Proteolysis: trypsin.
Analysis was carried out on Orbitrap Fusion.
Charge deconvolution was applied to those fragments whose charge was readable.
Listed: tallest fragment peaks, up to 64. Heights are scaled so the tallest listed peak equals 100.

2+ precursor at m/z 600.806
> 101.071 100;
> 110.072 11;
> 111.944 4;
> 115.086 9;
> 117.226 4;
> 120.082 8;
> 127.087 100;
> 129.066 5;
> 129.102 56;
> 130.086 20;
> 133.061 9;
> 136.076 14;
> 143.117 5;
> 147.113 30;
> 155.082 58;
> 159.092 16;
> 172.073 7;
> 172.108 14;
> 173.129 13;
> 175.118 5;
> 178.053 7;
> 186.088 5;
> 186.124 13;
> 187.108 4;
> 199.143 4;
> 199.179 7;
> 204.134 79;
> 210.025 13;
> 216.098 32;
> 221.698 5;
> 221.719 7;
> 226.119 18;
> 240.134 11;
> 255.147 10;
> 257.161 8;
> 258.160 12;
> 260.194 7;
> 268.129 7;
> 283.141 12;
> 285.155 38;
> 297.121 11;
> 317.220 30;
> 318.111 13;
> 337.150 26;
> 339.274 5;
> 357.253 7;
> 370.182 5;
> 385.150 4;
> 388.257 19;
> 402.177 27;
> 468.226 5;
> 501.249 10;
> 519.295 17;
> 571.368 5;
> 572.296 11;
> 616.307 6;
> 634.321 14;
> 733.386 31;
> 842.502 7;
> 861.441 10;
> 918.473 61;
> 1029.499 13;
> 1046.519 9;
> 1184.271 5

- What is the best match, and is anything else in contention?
  GPQGQVDMAIGK (0.99)

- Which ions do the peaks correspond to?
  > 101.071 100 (Imm-Q);
> 110.072 11 (unknown);
> 111.944 4 (unknown);
> 115.086 9 (unknown);
> 117.226 4 (unknown);
> 120.082 8 (unknown);
> 127.087 100 (a2);
> 129.066 5 (unknown);
> 129.102 56 (y1-H2O);
> 130.086 20 (y1-NH3);
> 133.061 9 (unknown);
> 136.076 14 (unknown);
> 143.117 5 (unknown);
> 147.113 30 (y1);
> 155.082 58 (b2);
> 159.092 16 (unknown);
> 172.073 7 (unknown);
> 172.108 14 (unknown);
> 173.129 13 (unknown);
> 175.118 5 (unknown);
> 178.053 7 (unknown);
> 186.088 5 (int(QG));
> 186.124 13 (y2-H2O);
> 187.108 4 (y2-NH3);
> 199.143 4 (unknown);
> 199.179 7 (unknown);
> 204.134 79 (y2);
> 210.025 13 (unknown);
> 216.098 32 (unknown);
> 221.698 5 (unknown);
> 221.719 7 (unknown);
> 226.119 18 (int(PQ));
> 240.134 11 (unknown);
> 255.147 10 (a3);
> 257.161 8 (unknown);
> 258.160 12 (unknown);
> 260.194 7 (unknown);
> 268.129 7 (unknown);
> 283.141 12 (b3);
> 285.155 38 (int(GQV));
> 297.121 11 (unknown);
> 317.220 30 (y3);
> 318.111 13 (int(DMA));
> 337.150 26 (unknown);
> 339.274 5 (unknown);
> 357.253 7 (unknown);
> 370.182 5 (unknown);
> 385.150 4 (unknown);
> 388.257 19 (y4);
> 402.177 27 (unknown);
> 468.226 5 (b5);
> 501.249 10 (unknown);
> 519.295 17 (y5);
> 571.368 5 (unknown);
> 572.296 11 (y11^2+);
> 616.307 6 (y6-H2O);
> 634.321 14 (y6);
> 733.386 31 (y7);
> 842.502 7 (unknown);
> 861.441 10 (y8);
> 918.473 61 (y9);
> 1029.499 13 (y10-NH3);
> 1046.519 9 (y10);
> 1184.271 5 (unknown)

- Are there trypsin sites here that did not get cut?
  No site was missed.